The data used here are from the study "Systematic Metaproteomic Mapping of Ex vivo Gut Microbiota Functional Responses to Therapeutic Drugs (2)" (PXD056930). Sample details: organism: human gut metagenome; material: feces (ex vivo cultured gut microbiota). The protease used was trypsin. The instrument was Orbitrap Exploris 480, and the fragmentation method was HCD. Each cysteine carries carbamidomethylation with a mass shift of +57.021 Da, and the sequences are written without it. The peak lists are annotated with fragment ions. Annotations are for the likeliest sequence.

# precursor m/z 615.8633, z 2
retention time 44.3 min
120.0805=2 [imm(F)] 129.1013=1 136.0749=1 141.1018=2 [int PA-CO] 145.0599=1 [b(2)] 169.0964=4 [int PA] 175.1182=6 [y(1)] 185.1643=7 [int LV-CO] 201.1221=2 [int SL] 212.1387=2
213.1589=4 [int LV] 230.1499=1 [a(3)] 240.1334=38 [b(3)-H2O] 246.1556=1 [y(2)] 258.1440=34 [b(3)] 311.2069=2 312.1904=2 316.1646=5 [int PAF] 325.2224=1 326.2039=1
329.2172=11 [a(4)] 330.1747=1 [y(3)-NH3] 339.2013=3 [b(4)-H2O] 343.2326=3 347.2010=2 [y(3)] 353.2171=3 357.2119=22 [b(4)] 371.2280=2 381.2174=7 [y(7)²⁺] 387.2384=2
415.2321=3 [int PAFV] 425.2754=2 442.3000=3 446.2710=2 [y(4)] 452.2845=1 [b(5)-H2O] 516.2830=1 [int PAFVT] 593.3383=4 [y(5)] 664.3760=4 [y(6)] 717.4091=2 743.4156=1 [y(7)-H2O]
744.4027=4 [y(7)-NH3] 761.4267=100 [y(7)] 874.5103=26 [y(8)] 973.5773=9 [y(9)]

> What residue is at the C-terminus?
The residue is arginine (R).

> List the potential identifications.
1. GSLVIPAFVTAR (confident)

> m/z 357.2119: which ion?
You are looking at b(4) at m/z 357.2119, which corresponds to the first 4 residues (GSLV), charge 1+.

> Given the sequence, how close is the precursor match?
The theoretical value, m/z 615.8639, yields a relative error of -0.9 ppm.

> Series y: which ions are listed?
y1, y2, y3, y4, y5, y6, y7, y8 and y9.